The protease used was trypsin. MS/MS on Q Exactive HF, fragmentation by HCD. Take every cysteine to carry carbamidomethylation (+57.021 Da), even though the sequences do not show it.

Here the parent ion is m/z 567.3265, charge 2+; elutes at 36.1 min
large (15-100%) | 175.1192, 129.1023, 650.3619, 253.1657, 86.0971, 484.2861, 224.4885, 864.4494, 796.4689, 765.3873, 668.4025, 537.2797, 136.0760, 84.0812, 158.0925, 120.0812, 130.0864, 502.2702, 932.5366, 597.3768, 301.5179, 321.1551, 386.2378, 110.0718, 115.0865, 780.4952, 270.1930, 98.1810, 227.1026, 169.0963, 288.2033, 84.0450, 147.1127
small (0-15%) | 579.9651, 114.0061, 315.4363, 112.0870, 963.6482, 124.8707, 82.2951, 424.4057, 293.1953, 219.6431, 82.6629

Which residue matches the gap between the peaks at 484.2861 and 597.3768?
Subtraction gives 113.0907, which matches the residue mass of leucine or isoleucine (L/I) (113.0841).

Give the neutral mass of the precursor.
By the relation M = (m/z − 1.00728) × 2, M is 1132.638 Da.

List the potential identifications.
LRVDLAQYR - very high, 99%

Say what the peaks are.
84.05 -> imm. Q-NH3, 86.10 -> imm. L/I, 112.09 -> imm. R-NH3, 136.08 -> imm. Y, 158.09 -> y1-NH3+, 175.12 -> y1+, 253.17 -> b2-NH3+, 270.19 -> b2+, 321.16 -> y2-NH3+, 484.29 -> b4+, 502.27 -> y8-NH3++, 537.28 -> y4+, 597.38 -> b5+, 650.36 -> y5+, 668.40 -> b6+, 765.39 -> y6+, 796.47 -> b7+, 864.45 -> y7+

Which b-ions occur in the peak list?
b2, b4, b5, b6 and b7.

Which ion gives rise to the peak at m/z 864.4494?
m/z 864.4494 is due to y7+, that is, the last 7 residues (VDLAQYR), charge 1+.